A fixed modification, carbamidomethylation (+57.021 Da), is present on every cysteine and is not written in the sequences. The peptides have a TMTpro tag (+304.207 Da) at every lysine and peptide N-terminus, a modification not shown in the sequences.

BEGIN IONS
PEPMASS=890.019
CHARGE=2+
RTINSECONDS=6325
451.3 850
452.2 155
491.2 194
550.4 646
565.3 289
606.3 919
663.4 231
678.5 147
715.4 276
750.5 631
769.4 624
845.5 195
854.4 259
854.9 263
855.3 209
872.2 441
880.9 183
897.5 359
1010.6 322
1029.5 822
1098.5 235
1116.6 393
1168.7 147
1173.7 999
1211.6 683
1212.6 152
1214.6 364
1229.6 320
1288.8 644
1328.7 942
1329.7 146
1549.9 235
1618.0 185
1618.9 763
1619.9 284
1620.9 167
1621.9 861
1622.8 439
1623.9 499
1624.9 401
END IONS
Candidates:
- WDYLFSIVK | 99%
Monoisotopic mass: 1778.0264 Da
Explained intensity: 63%
Backbone bonds with an ion: 8 of 8
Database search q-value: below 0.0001
Neutral mass: 1778.023 Da
Stretches of unproven order: none
Peak identities:
| m/z | ion |
|---|---|
| 451.3 | y1 |
| 452.2 | y1 13C |
| 491.2 | b1 |
| 550.4 | y2 |
| 606.3 | b2 |
| 663.4 | y3 |
| 750.5 | y4 |
| 769.4 | b3 |
| 854.4 | a4 |
| 880.9 | precursor-H2O^2+ |
| 897.5 | y5 |
| 1010.6 | y6 |
| 1029.5 | b5 |
| 1098.5 | b6-H2O |
| 1116.6 | b6 |
| 1173.7 | y7 |
| 1211.6 | b7-H2O |
| 1212.6 | b7-H2O 13C |
| 1229.6 | b7 |
| 1288.8 | y8 |
| 1328.7 | b8 |
| 1329.7 | b8 13C |

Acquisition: The sample was prepared from Streptomyces formicae. Sample conditions: material: whole-cell biomass; medium: SFM agar; time: 5 days growth. The proteins had been digested by trypsin. The instrument was Orbitrap Eclipse, and the fragmentation method was CID. Fragment masses are of low resolution, good to about 0.5 m/z.